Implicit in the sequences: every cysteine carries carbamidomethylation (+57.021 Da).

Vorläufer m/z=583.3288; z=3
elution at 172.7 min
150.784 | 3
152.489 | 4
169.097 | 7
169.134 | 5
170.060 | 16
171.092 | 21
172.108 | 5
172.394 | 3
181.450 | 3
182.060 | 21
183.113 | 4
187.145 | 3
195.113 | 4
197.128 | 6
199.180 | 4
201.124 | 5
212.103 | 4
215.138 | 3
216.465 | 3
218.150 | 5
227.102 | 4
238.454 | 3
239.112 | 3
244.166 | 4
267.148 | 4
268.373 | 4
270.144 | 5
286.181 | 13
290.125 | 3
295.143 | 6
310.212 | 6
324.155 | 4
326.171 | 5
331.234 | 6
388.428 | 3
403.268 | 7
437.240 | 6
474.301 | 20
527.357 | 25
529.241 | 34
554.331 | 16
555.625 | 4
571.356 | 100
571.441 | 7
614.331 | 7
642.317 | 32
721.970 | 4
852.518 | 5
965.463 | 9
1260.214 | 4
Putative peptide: DYLHLPPEIVPATLR(+14.02)
P(correct): 40%
Ions assigned:
150.784 | 3 = n/a
152.489 | 4 = n/a
169.097 | 7 = internal PA
169.134 | 5 = internal VP-CO
170.060 | 16 = n/a
171.092 | 21 = n/a
172.108 | 5 = y1-NH3
172.394 | 3 = n/a
181.450 | 3 = n/a
182.060 | 21 = n/a
183.113 | 4 = n/a
187.145 | 3 = internal TL-CO
195.113 | 4 = internal PP
197.128 | 6 = internal VP
199.180 | 4 = n/a
201.124 | 5 = n/a
212.103 | 4 = n/a
215.138 | 3 = internal TL
216.465 | 3 = n/a
218.150 | 5 = n/a
227.102 | 4 = internal PE
238.454 | 3 = n/a
239.112 | 3 = n/a
244.166 | 4 = n/a
267.148 | 4 = n/a
268.373 | 4 = n/a
270.144 | 5 = internal PAT
286.181 | 13 = y5^2+
290.125 | 3 = n/a
295.143 | 6 = n/a
310.212 | 6 = internal IVP
324.155 | 4 = internal PPE
326.171 | 5 = n/a
331.234 | 6 = n/a
388.428 | 3 = n/a
403.268 | 7 = y3
437.240 | 6 = internal LPPE
474.301 | 20 = y4
527.357 | 25 = n/a
529.241 | 34 = b4
554.331 | 16 = y5-NH3
555.625 | 4 = n/a
571.356 | 100 = y5
571.441 | 7 = n/a
614.331 | 7 = a5
642.317 | 32 = b5
721.970 | 4 = n/a
852.518 | 5 = n/a
965.463 | 9 = b8
1260.214 | 4 = n/a

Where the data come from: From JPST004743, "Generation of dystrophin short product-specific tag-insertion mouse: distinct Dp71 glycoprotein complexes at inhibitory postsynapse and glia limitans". Sample source (organism): Mus musculus. Digestion of the proteins employed trypsin. Measured on Q Exactive (HCD).